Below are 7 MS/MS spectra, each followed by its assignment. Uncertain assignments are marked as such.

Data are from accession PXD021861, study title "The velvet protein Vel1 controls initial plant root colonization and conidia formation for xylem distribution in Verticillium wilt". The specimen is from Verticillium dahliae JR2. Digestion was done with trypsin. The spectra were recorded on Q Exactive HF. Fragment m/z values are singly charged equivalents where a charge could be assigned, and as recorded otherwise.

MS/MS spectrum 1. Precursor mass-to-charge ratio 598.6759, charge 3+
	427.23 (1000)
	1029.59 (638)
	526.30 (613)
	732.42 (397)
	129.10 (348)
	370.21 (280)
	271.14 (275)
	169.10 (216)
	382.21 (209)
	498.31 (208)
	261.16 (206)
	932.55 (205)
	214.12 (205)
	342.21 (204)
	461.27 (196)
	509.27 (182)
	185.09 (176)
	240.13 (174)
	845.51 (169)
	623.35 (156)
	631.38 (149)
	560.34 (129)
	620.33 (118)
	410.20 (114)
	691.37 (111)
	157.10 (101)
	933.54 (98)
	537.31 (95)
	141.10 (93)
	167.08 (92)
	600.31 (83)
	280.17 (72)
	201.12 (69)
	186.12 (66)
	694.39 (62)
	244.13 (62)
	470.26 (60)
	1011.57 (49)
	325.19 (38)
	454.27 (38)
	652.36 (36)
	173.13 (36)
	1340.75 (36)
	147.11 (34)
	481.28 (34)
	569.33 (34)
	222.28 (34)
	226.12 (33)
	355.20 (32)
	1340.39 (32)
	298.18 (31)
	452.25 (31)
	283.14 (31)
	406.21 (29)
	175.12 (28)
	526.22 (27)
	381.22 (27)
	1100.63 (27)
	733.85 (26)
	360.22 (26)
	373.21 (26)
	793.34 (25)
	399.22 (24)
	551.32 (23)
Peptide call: [Carbamidomethyl]-VGGVGVPAAPSITAVTVNK
Conf.: 0.90
What each peak is:
	427.23 (1000) <b5>
	1029.59 (638) <y10>
	526.30 (613) <b6>
	732.42 (397) <y7>
	129.10 (348) <a1>
	370.21 (280) <b4>
	271.14 (275) <b3>
	169.10 (216) <int PA>
	382.21 (209) <unassigned>
	498.31 (208) <a6>
	261.16 (206) <y2>
	932.55 (205) <y9>
	214.12 (205) <b2>
	342.21 (204) <y3-H2O>
	461.27 (196) <y4>
	509.27 (182) <unassigned>
	185.09 (176) <int PS>
	240.13 (174) <int PAA>
	845.51 (169) <y8>
	623.35 (156) <b7>
	631.38 (149) <y6>
	560.34 (129) <y5>
	620.33 (118) <unassigned>
	410.20 (114) <unassigned>
	691.37 (111) <unassigned>
	157.10 (101) <b1>
	933.54 (98) <unassigned>
	537.31 (95) <unassigned>
	141.10 (93) <int PA-CO>
	167.08 (92) <int PS-H2O>
	600.31 (83) <unassigned>
	280.17 (72) <int PSI-H2O>
	201.12 (69) <int SI>
	186.12 (66) <a2>
	694.39 (62) <b8>
	244.13 (62) <y2-NH3>
	470.26 (60) <int PSITA>
	1011.57 (49) <unassigned>
	325.19 (38) <int GVPA>
	454.27 (38) <unassigned>
	652.36 (36) <unassigned>
	173.13 (36) <int SI-CO>
	1340.75 (36) <unassigned>
	147.11 (34) <y1>
	481.28 (34) <unassigned>
	569.33 (34) <int PSITAV>
	222.28 (34) <unassigned>
	226.12 (33) <unassigned>
	355.20 (32) <unassigned>
	1340.39 (32) <unassigned>
	298.18 (31) <int PSI>
	452.25 (31) <unassigned>
	283.14 (31) <unassigned>
	406.21 (29) <unassigned>
	175.12 (28) <unassigned>
	526.22 (27) <unassigned>
	381.22 (27) <unassigned>
	1100.63 (27) <y11>
	733.85 (26) <unassigned>
	360.22 (26) <y3>
	373.21 (26) <int SITA>
	793.34 (25) <unassigned>
	399.22 (24) <int PSIT>
	551.32 (23) <unassigned>

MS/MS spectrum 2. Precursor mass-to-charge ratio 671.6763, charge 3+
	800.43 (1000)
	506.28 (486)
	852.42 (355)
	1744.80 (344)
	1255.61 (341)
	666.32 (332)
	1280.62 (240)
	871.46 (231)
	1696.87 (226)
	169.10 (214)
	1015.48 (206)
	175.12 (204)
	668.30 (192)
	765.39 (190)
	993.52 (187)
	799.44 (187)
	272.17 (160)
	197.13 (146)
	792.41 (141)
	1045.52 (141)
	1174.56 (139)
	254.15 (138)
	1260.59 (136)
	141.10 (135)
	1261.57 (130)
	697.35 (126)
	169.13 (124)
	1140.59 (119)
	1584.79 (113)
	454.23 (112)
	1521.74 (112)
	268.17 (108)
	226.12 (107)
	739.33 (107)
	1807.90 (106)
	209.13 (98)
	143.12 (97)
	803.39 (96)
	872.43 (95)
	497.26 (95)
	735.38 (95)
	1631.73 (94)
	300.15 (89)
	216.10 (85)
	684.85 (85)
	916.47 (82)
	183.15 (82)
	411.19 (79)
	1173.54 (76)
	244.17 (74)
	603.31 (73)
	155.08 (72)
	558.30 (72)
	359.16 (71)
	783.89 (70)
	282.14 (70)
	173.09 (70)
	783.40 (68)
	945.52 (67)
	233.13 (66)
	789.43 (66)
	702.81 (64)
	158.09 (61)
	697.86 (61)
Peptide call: TSQLNTIDFH[Carbamidomethyl]STHTVVR
Conf.: 0.90
What each peak is:
	800.43 (1000) <unassigned>
	506.28 (486) <unassigned>
	852.42 (355) <unassigned>
	1744.80 (344) <unassigned>
	1255.61 (341) <y10>
	666.32 (332) <unassigned>
	1280.62 (240) <unassigned>
	871.46 (231) <unassigned>
	1696.87 (226) <y14>
	169.10 (214) <unassigned>
	1015.48 (206) <unassigned>
	175.12 (204) <y1>
	668.30 (192) <unassigned>
	765.39 (190) <unassigned>
	993.52 (187) <y8>
	799.44 (187) <y7>
	272.17 (160) <unassigned>
	197.13 (146) <unassigned>
	792.41 (141) <y13(2+)>
	1045.52 (141) <unassigned>
	1174.56 (139) <unassigned>
	254.15 (138) <unassigned>
	1260.59 (136) <unassigned>
	141.10 (135) <unassigned>
	1261.57 (130) <unassigned>
	697.35 (126) <unassigned>
	169.13 (124) <unassigned>
	1140.59 (119) <y9>
	1584.79 (113) <unassigned>
	454.23 (112) <unassigned>
	1521.74 (112) <unassigned>
	268.17 (108) <unassigned>
	226.12 (107) <unassigned>
	739.33 (107) <unassigned>
	1807.90 (106) <y15-NH3>
	209.13 (98) <unassigned>
	143.12 (97) <unassigned>
	803.39 (96) <unassigned>
	872.43 (95) <unassigned>
	497.26 (95) <y8(2+)>
	735.38 (95) <y12(2+)>
	1631.73 (94) <unassigned>
	300.15 (89) <unassigned>
	216.10 (85) <unassigned>
	684.85 (85) <y11(2+)>
	916.47 (82) <unassigned>
	183.15 (82) <unassigned>
	411.19 (79) <unassigned>
	1173.54 (76) <unassigned>
	244.17 (74) <unassigned>
	603.31 (73) <unassigned>
	155.08 (72) <unassigned>
	558.30 (72) <unassigned>
	359.16 (71) <unassigned>
	783.89 (70) <y13-NH3(2+)>
	282.14 (70) <unassigned>
	173.09 (70) <unassigned>
	783.40 (68) <y13-H2O(2+)>
	945.52 (67) <unassigned>
	233.13 (66) <unassigned>
	789.43 (66) <unassigned>
	702.81 (64) <unassigned>
	158.09 (61) <y1-NH3>
	697.86 (61) <unassigned>

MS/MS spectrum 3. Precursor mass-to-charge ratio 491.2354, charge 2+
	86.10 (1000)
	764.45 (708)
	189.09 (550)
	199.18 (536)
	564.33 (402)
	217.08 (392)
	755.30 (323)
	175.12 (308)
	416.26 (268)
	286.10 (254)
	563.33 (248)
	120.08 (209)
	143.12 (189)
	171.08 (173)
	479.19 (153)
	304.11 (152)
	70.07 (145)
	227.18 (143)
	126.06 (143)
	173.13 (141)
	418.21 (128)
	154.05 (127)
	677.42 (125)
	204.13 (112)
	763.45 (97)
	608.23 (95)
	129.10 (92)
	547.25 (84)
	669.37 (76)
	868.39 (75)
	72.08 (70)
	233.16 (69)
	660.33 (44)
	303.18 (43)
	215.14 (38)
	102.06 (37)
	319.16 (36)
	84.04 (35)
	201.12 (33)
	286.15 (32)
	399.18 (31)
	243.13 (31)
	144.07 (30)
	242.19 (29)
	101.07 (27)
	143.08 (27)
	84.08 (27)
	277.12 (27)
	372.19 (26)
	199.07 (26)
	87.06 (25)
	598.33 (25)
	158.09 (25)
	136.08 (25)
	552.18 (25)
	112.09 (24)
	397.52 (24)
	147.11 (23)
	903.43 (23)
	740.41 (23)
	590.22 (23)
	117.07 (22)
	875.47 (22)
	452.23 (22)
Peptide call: LLFEC[Carbamidomethyl]DGK
Conf.: 0.90
What each peak is:
	86.10 (1000) <imm L/I>
	764.45 (708) <unassigned>
	189.09 (550) <unassigned>
	199.18 (536) <a2>
	564.33 (402) <unassigned>
	217.08 (392) <unassigned>
	755.30 (323) <y6>
	175.12 (308) <unassigned>
	416.26 (268) <unassigned>
	286.10 (254) <unassigned>
	563.33 (248) <unassigned>
	120.08 (209) <imm F>
	143.12 (189) <unassigned>
	171.08 (173) <unassigned>
	479.19 (153) <y4>
	304.11 (152) <unassigned>
	70.07 (145) <unassigned>
	227.18 (143) <b2>
	126.06 (143) <unassigned>
	173.13 (141) <unassigned>
	418.21 (128) <unassigned>
	154.05 (127) <unassigned>
	677.42 (125) <unassigned>
	204.13 (112) <y2>
	763.45 (97) <unassigned>
	608.23 (95) <y5>
	129.10 (92) <y1-H2O>
	547.25 (84) <unassigned>
	669.37 (76) <unassigned>
	868.39 (75) <y7>
	72.08 (70) <unassigned>
	233.16 (69) <unassigned>
	660.33 (44) <unassigned>
	303.18 (43) <unassigned>
	215.14 (38) <unassigned>
	102.06 (37) <imm E>
	319.16 (36) <y3>
	84.04 (35) <imm E-H2O>
	201.12 (33) <unassigned>
	286.15 (32) <unassigned>
	399.18 (31) <unassigned>
	243.13 (31) <unassigned>
	144.07 (30) <unassigned>
	242.19 (29) <unassigned>
	101.07 (27) <unassigned>
	143.08 (27) <unassigned>
	84.08 (27) <imm K-NH3>
	277.12 (27) <unassigned>
	372.19 (26) <unassigned>
	199.07 (26) <unassigned>
	87.06 (25) <unassigned>
	598.33 (25) <unassigned>
	158.09 (25) <unassigned>
	136.08 (25) <unassigned>
	552.18 (25) <int FEC[Carbamidomethyl]D>
	112.09 (24) <unassigned>
	397.52 (24) <unassigned>
	147.11 (23) <y1>
	903.43 (23) <unassigned>
	740.41 (23) <unassigned>
	590.22 (23) <y5-H2O>
	117.07 (22) <unassigned>
	875.47 (22) <unassigned>
	452.23 (22) <unassigned>

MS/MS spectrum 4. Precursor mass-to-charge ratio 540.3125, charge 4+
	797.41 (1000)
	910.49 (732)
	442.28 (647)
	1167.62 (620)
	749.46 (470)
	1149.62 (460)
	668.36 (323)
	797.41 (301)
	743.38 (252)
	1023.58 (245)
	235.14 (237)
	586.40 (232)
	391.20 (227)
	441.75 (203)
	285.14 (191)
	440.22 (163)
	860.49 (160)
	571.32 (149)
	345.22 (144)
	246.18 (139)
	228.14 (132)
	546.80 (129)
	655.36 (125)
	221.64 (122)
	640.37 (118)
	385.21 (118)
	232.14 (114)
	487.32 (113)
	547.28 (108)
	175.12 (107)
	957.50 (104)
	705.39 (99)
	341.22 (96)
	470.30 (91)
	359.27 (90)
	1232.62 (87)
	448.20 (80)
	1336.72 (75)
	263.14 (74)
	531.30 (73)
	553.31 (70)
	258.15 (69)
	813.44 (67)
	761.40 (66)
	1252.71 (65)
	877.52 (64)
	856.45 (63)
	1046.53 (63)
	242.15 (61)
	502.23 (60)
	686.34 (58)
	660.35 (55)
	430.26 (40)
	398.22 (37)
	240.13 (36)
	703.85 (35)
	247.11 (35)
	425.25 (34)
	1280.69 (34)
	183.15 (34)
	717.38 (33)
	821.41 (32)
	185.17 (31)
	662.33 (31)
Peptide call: FRVQHEILSGLQYVQIVK at M+1
Conf.: 0.99
What each peak is:
	797.41 (1000) <b6>
	910.49 (732) <b7>
	442.28 (647) <unassigned>
	1167.62 (620) <b10>
	749.46 (470) <y6>
	1149.62 (460) <b10-H2O>
	668.36 (323) <b5>
	797.41 (301) <unassigned>
	743.38 (252) <unassigned>
	1023.58 (245) <b8>
	235.14 (237) <int YV-CO>
	586.40 (232) <y5>
	391.20 (227) <int QYV>
	441.75 (203) <unassigned>
	285.14 (191) <unassigned>
	440.22 (163) <unassigned>
	860.49 (160) <y7-NH3>
	571.32 (149) <unassigned>
	345.22 (144) <unassigned>
	246.18 (139) <y2>
	228.14 (132) <int VQ>
	546.80 (129) <b9-H2O(2+)>
	655.36 (125) <unassigned>
	221.64 (122) <unassigned>
	640.37 (118) <a5>
	385.21 (118) <unassigned>
	232.14 (114) <unassigned>
	487.32 (113) <y4>
	547.28 (108) <unassigned>
	175.12 (107) <unassigned>
	957.50 (104) <unassigned>
	705.39 (99) <unassigned>
	341.22 (96) <int VQI>
	470.30 (91) <y4-NH3>
	359.27 (90) <y3>
	1232.62 (87) <unassigned>
	448.20 (80) <unassigned>
	1336.72 (75) <unassigned>
	263.14 (74) <int YV>
	531.30 (73) <b4>
	553.31 (70) <unassigned>
	258.15 (69) <int LSG>
	813.44 (67) <unassigned>
	761.40 (66) <unassigned>
	1252.71 (65) <a11>
	877.52 (64) <y7>
	856.45 (63) <unassigned>
	1046.53 (63) <unassigned>
	242.15 (61) <int LQ>
	502.23 (60) <unassigned>
	686.34 (58) <unassigned>
	660.35 (55) <unassigned>
	430.26 (40) <unassigned>
	398.22 (37) <unassigned>
	240.13 (36) <int LSG-H2O>
	703.85 (35) <unassigned>
	247.11 (35) <unassigned>
	425.25 (34) <unassigned>
	1280.69 (34) <b11>
	183.15 (34) <unassigned>
	717.38 (33) <unassigned>
	821.41 (32) <unassigned>
	185.17 (31) <unassigned>
	662.33 (31) <unassigned>

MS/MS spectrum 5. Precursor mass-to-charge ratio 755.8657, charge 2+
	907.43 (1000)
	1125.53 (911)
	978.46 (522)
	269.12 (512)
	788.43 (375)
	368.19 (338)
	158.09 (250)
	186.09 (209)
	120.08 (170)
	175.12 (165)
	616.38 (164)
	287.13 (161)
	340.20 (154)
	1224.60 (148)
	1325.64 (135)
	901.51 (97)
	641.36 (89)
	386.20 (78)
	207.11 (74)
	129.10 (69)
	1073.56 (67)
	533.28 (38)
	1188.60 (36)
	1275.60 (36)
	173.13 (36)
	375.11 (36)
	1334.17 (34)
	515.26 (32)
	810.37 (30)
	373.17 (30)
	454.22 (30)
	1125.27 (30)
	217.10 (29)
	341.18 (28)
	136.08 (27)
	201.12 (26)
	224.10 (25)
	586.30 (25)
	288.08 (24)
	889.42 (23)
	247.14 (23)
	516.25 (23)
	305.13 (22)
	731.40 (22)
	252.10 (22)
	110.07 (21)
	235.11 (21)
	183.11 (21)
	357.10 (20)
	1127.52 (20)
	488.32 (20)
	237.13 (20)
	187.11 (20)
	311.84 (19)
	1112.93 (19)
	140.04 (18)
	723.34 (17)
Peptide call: [Carbamidomethyl]-GATVFAPSNTAFDR
Conf.: 0.50
Other contenders: other 0.50
What each peak is:
	907.43 (1000) <y8>
	1125.53 (911) <y10>
	978.46 (522) <y9>
	269.12 (512) <b3-H2O>
	788.43 (375) <unassigned>
	368.19 (338) <b4-H2O>
	158.09 (250) <a2>
	186.09 (209) <b2>
	120.08 (170) <imm F>
	175.12 (165) <y1>
	616.38 (164) <unassigned>
	287.13 (161) <b3>
	340.20 (154) <unassigned>
	1224.60 (148) <y11>
	1325.64 (135) <y12>
	901.51 (97) <unassigned>
	641.36 (89) <unassigned>
	386.20 (78) <b4>
	207.11 (74) <unassigned>
	129.10 (69) <unassigned>
	1073.56 (67) <unassigned>
	533.28 (38) <b5>
	1188.60 (36) <unassigned>
	1275.60 (36) <unassigned>
	173.13 (36) <int TV-CO>
	375.11 (36) <unassigned>
	1334.17 (34) <unassigned>
	515.26 (32) <b5-H2O>
	810.37 (30) <y7>
	373.17 (30) <unassigned>
	454.22 (30) <y8(2+)>
	1125.27 (30) <unassigned>
	217.10 (29) <unassigned>
	341.18 (28) <unassigned>
	136.08 (27) <unassigned>
	201.12 (26) <int TV>
	224.10 (25) <unassigned>
	586.30 (25) <b6-H2O>
	288.08 (24) <unassigned>
	889.42 (23) <y8-H2O>
	247.14 (23) <int VF>
	516.25 (23) <unassigned>
	305.13 (22) <unassigned>
	731.40 (22) <unassigned>
	252.10 (22) <unassigned>
	110.07 (21) <unassigned>
	235.11 (21) <unassigned>
	183.11 (21) <int TV-H2O>
	357.10 (20) <unassigned>
	1127.52 (20) <unassigned>
	488.32 (20) <unassigned>
	237.13 (20) <unassigned>
	187.11 (20) <unassigned>
	311.84 (19) <unassigned>
	1112.93 (19) <unassigned>
	140.04 (18) <unassigned>
	723.34 (17) <y6>

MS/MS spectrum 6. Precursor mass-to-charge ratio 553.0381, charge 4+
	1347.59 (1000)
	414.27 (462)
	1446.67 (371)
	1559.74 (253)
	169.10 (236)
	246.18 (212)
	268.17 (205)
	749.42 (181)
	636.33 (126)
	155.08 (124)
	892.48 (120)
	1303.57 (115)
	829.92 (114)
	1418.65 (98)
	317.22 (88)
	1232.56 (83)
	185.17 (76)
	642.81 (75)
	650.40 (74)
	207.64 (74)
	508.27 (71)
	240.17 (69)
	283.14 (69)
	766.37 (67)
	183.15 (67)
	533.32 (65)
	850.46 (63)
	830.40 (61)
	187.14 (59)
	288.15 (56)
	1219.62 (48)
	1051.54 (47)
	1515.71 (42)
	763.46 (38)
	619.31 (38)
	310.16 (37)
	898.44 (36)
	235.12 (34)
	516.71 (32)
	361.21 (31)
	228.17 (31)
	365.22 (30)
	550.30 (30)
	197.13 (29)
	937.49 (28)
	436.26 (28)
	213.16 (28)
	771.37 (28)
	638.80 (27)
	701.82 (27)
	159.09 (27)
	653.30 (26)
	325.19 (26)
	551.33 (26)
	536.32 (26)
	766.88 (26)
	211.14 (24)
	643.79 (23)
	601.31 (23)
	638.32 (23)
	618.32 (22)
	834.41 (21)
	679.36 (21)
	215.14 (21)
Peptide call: ITTPINWVPGDDVIVHPAVK with a calcium ion in place of two protons (+37.947 Da) (unlocalised)
Conf.: 0.90
What each peak is:
	1347.59 (1000) <b12>
	414.27 (462) <y4>
	1446.67 (371) <b13>
	1559.74 (253) <b14>
	169.10 (236) <int PA>
	246.18 (212) <y2>
	268.17 (205) <int PAV>
	749.42 (181) <unassigned>
	636.33 (126) <unassigned>
	155.08 (124) <int PG>
	892.48 (120) <unassigned>
	1303.57 (115) <unassigned>
	829.92 (114) <unassigned>
	1418.65 (98) <unassigned>
	317.22 (88) <y3>
	1232.56 (83) <unassigned>
	185.17 (76) <int VI-CO>
	642.81 (75) <y12(2+)>
	650.40 (74) <y6>
	207.64 (74) <y4(2+)>
	508.27 (71) <y9(2+)>
	240.17 (69) <unassigned>
	283.14 (69) <unassigned>
	766.37 (67) <unassigned>
	183.15 (67) <int PI-CO>
	533.32 (65) <unassigned>
	850.46 (63) <unassigned>
	830.40 (61) <unassigned>
	187.14 (59) <a2>
	288.15 (56) <unassigned>
	1219.62 (48) <unassigned>
	1051.54 (47) <unassigned>
	1515.71 (42) <unassigned>
	763.46 (38) <unassigned>
	619.31 (38) <unassigned>
	310.16 (37) <unassigned>
	898.44 (36) <b16(2+)>
	235.12 (34) <int HP>
	516.71 (32) <unassigned>
	361.21 (31) <unassigned>
	228.17 (31) <y2-H2O>
	365.22 (30) <unassigned>
	550.30 (30) <unassigned>
	197.13 (29) <b2-H2O>
	937.49 (28) <unassigned>
	436.26 (28) <unassigned>
	213.16 (28) <int VI>
	771.37 (28) <unassigned>
	638.80 (27) <unassigned>
	701.82 (27) <unassigned>
	159.09 (27) <imm W>
	653.30 (26) <unassigned>
	325.19 (26) <int PIN>
	551.33 (26) <y5>
	536.32 (26) <unassigned>
	766.88 (26) <unassigned>
	211.14 (24) <int PI>
	643.79 (23) <unassigned>
	601.31 (23) <unassigned>
	638.32 (23) <unassigned>
	618.32 (22) <unassigned>
	834.41 (21) <unassigned>
	679.36 (21) <unassigned>
	215.14 (21) <b2>

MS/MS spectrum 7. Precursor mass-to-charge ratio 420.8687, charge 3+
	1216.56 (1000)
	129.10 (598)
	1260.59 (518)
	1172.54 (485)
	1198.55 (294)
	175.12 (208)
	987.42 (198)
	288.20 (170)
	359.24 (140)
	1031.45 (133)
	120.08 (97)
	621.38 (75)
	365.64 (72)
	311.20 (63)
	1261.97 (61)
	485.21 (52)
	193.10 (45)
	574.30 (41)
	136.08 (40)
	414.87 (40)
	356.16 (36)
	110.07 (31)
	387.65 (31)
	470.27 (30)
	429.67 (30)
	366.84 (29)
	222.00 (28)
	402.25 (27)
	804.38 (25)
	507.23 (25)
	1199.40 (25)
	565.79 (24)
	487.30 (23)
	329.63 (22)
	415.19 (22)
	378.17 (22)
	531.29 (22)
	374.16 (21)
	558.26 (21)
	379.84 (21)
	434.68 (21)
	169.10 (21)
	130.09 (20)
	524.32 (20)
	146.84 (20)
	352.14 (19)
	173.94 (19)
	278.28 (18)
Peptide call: TKFETEQALR and a calcium ion in place of two protons (+37.947 Da), position not fixed by the fragments
Conf.: 0.90
What each peak is:
	1216.56 (1000) <unassigned>
	129.10 (598) <unassigned>
	1260.59 (518) <p>
	1172.54 (485) <unassigned>
	1198.55 (294) <unassigned>
	175.12 (208) <y1>
	987.42 (198) <unassigned>
	288.20 (170) <y2>
	359.24 (140) <y3>
	1031.45 (133) <y8>
	120.08 (97) <imm F>
	621.38 (75) <unassigned>
	365.64 (72) <unassigned>
	311.20 (63) <unassigned>
	1261.97 (61) <unassigned>
	485.21 (52) <unassigned>
	193.10 (45) <unassigned>
	574.30 (41) <unassigned>
	136.08 (40) <unassigned>
	414.87 (40) <p-H2O(3+)>
	356.16 (36) <unassigned>
	110.07 (31) <unassigned>
	387.65 (31) <b6(2+)>
	470.27 (30) <y4-NH3>
	429.67 (30) <unassigned>
	366.84 (29) <unassigned>
	222.00 (28) <unassigned>
	402.25 (27) <unassigned>
	804.38 (25) <unassigned>
	507.23 (25) <y8-H2O(2+)>
	1199.40 (25) <unassigned>
	565.79 (24) <unassigned>
	487.30 (23) <y4>
	329.63 (22) <unassigned>
	415.19 (22) <p-NH3(3+)>
	378.17 (22) <y6(2+)>
	531.29 (22) <unassigned>
	374.16 (21) <unassigned>
	558.26 (21) <unassigned>
	379.84 (21) <unassigned>
	434.68 (21) <unassigned>
	169.10 (21) <unassigned>
	130.09 (20) <unassigned>
	524.32 (20) <unassigned>
	146.84 (20) <unassigned>
	352.14 (19) <unassigned>
	173.94 (19) <unassigned>
	278.28 (18) <unassigned>